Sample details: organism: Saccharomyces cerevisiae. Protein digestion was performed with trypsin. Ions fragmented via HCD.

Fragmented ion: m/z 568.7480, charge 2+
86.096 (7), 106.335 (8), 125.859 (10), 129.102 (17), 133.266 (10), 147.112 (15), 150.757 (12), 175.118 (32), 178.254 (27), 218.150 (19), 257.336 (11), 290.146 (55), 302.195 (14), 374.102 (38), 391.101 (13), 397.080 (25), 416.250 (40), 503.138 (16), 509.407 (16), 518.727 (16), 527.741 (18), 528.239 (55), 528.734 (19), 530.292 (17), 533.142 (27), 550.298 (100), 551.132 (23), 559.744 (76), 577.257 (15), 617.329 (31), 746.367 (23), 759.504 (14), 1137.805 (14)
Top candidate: QDM[Oxidation]ESNPTAK
Conf.: 99%
PTMs: oxidation on M3
Formula: C44H73N13O20S
Theoretical neutral mass: 1135.4816 Da
Precursor error: -0.1 ppm
Matched intensity: 35%
Cleavages seen: 6 of 9
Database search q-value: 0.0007
Measured neutral mass: 1135.481 Da
Order taken from the database: Q1-M3, P7-T8
Fragment annotation: 129.102: y1-H2O; 147.112: y1; 218.150: y2; 374.102: b3-NH3; 416.250: y4; 503.138: b4-NH3; 530.292: y5; 559.744: prec-H2O 2+; 617.329: y6; 746.367: y7